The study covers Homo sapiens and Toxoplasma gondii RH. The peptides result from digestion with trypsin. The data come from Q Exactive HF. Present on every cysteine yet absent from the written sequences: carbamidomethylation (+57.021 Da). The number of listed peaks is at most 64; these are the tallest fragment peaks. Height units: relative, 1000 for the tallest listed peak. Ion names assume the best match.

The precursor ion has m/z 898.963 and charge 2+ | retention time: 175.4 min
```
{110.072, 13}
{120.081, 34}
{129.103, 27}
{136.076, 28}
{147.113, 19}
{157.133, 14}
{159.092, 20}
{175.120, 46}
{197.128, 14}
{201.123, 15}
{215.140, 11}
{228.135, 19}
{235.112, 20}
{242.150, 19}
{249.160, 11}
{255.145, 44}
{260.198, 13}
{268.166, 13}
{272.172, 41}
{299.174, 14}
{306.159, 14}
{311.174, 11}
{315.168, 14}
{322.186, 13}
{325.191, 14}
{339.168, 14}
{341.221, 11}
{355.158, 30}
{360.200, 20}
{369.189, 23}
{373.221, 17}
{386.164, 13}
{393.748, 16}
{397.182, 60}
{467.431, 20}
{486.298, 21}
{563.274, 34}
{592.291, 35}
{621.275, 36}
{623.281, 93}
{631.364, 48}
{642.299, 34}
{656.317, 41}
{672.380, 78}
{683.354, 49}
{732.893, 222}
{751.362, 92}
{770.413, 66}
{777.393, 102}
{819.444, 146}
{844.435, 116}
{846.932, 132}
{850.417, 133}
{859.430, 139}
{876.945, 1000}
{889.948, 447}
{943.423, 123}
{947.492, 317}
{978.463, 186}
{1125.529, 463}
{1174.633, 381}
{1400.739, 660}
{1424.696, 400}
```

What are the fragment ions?
y1 (175.120), y2 (272.172), y3 (373.221), y4 (486.298), y5 (672.380), y6 (819.444), y7 (947.492), y9 (1174.633), y11 (1400.739), b3 (397.182), b5 (623.281), b7 (850.417), b8 (978.463), b9 (1125.529), b9(2+) (563.274), b10(2+) (656.317), b11 (1424.696), y2-NH3 (255.145), y12-NH3(2+) (770.413), a3 (369.189), p-H2O(2+) (889.948), int(LT-H2O) (197.128), int(LT) (215.140), int(QV) (228.135), int(PEQ) (355.158), F immonium (120.081), W immonium (159.092)

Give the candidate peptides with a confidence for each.
(pyro)-QERPEQVQFWLTPR [0.99]

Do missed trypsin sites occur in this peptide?
Zero.